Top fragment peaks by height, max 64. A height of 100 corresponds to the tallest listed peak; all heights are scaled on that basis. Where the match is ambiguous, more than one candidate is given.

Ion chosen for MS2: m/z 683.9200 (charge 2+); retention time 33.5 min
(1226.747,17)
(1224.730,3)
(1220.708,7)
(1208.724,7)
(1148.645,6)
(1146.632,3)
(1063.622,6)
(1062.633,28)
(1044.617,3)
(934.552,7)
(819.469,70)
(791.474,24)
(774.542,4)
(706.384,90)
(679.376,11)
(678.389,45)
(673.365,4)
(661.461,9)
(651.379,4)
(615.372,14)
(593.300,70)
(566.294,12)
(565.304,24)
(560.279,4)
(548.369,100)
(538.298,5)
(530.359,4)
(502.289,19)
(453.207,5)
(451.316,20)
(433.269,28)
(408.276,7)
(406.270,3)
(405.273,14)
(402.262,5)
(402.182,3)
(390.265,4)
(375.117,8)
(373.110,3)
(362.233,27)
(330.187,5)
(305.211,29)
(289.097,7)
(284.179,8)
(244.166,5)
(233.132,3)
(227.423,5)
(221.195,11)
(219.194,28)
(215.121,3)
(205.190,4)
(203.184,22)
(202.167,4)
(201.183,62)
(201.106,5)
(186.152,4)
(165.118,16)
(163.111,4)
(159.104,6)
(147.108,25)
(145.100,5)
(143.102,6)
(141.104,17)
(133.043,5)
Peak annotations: 451.32 [y1 +K(itraq8)], 548.37 [y2 +P], 774.54 [y4 +LL], 362.23 [b1 +(itraq8)-G], 433.27 [b2 +A], 593.30 [b3 +C(cam)], 706.38 [b4 +L], 819.47 [b5 +L], 530.36 [y2-H2O], 405.27 [a2], 565.30 [a3], 678.39 [a4], 791.47 [a5], 133.04 [C(cam) immonium], 305.21 [cleaved tag]
Possible identities: {"(itraq8)-GAC(cam)LLPK(itraq8)": 0.99}
PTMs: an iTRAQ 8-plex tag on the N-terminus, carbamidomethylation on C3 and an iTRAQ 8-plex tag on K7 | Formula: C47[13C]14H107N15[15N]2O15S | Precursor mass error: -0.7 ppm | Intensity explained: 55% | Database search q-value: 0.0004 | Precursor neutral mass: 1365.825 Da

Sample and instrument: The biological source of the sample is Capra hircus. The digest was prepared with trypsin. MS instrument: Q Exactive HF.